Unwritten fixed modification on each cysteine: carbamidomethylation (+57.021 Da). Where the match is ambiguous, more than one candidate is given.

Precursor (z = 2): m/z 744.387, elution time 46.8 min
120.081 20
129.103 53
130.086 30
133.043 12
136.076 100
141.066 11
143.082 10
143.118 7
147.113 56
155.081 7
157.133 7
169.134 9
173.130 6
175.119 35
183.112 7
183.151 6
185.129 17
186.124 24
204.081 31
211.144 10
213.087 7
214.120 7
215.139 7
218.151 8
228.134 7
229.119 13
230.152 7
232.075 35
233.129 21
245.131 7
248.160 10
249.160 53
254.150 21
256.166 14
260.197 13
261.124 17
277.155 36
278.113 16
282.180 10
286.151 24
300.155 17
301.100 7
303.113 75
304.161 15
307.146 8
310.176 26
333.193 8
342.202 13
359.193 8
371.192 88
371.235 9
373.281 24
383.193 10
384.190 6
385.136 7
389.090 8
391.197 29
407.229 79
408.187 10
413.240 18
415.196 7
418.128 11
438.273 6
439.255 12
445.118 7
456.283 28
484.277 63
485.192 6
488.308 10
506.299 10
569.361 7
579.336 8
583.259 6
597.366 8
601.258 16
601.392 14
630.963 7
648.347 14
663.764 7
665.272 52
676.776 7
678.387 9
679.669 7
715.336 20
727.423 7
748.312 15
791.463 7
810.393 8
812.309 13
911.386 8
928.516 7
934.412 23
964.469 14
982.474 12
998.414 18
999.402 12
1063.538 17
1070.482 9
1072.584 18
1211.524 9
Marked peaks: 129.10 -> y_1-H2O, 130.09 -> y_1-NH3, 133.04 -> a_1, 136.08 -> imm Y, 147.11 -> y_1, 204.08 -> a_2, 232.08 -> b_2, 256.17 -> internal AAL, 303.11 -> b_3, 310.18 -> y_2, 407.23 -> y_3, 506.30 -> y_4, 678.39 -> y_6, 791.46 -> y_7, 810.39 -> b_8, 928.52 -> y_8, 964.47 -> b_10-H2O, 982.47 -> b_10, 1063.54 -> b_11-H2O, 1072.58 -> y_10
What it could be: {"CAALGSHIATVPYK": "99%"}
Formula: C66H106N18O19S | Matched intensity: 34% | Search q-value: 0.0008 | Residues whose order the peaks leave open: C1-A2, G5-S6, A9-T10

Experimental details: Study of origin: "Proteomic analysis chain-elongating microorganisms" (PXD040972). Experimental condition: organism: Clostridium kluyveri-dominated enrichment culture; material: cell pellet; medium: mineral medium. Peptides were generated by digestion with trypsin. These are HCD spectra acquired on Q Exactive.